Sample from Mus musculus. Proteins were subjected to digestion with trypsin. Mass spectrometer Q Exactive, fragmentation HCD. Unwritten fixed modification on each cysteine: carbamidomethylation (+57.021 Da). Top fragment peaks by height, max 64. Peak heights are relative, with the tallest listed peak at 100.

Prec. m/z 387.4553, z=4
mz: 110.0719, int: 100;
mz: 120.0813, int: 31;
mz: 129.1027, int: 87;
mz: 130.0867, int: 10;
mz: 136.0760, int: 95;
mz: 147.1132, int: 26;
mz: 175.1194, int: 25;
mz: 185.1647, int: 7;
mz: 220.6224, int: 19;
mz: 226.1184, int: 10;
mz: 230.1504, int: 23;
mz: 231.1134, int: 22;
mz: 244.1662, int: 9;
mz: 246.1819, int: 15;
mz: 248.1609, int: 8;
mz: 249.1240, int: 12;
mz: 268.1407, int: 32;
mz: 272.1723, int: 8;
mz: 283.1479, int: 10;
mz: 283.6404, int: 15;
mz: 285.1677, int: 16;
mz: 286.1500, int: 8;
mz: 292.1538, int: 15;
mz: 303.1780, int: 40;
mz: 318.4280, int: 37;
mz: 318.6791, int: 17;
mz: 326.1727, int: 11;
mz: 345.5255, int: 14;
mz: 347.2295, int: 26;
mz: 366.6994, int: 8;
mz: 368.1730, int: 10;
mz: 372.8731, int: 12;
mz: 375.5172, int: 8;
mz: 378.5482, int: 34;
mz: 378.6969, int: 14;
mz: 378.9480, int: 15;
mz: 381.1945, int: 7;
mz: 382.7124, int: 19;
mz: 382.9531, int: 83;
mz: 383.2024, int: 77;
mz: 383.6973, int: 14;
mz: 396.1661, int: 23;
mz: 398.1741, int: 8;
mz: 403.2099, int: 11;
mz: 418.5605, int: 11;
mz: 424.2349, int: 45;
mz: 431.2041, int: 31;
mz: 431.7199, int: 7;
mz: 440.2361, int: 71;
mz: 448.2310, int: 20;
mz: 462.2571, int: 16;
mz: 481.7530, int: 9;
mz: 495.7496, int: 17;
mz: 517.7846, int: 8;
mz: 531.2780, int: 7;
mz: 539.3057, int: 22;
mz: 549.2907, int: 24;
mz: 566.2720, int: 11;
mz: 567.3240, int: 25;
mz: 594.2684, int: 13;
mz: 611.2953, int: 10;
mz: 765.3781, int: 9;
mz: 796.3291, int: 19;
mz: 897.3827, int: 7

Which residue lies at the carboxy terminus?
Residue: arginine (R).

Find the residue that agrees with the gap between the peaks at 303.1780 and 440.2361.
Taking the difference yields 137.0581, in agreement with histidine (H), residue mass 137.0589.

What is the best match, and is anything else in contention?
EFHVRNPQVHQR (99%)

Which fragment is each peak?
y(1)	175.1194
y(2)	303.1780
y(3)	440.2361
y(3)++	220.6224
y(4)	539.3057
y(6)++	382.7124
y(8)++	517.7846
y(8)+++	345.5255
y(9)++	567.3240
y(9)+++	378.5482
y(10)+++	424.2349
y(10)++++	318.4280
y(2)-H2O	285.1677
y(2)-NH3	286.1500
b(3)-H2O	396.1661
b(5)-H2O++	326.1727
b(6)-H2O	765.3781
b(7)-H2O++	431.7199
b(8)-H2O++	495.7496
a(2)	249.1240
p-H2O++++	382.9531
p-NH3++++	383.2024
internal-PQ	226.1184
Imm-H	110.0719
Imm-F	120.0813
y(10)++++ iso1	318.6791